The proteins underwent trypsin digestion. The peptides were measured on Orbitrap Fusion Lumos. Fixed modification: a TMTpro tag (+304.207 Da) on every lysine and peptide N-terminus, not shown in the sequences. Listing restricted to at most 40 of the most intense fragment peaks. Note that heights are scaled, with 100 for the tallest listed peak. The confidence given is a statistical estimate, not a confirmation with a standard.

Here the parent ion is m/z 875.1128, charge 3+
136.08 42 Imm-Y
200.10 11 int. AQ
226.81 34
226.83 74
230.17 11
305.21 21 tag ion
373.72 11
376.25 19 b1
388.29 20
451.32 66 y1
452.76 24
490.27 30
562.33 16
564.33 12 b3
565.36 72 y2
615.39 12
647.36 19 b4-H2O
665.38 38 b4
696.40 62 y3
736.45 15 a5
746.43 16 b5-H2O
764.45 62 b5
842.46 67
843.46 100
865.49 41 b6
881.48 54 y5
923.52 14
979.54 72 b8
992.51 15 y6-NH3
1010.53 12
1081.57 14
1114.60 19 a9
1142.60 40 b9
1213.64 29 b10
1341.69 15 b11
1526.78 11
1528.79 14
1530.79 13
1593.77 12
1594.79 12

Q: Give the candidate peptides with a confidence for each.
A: ATSTVTGGYAQSDAQGQMNK
Conf.: 99%
Not ruled out: none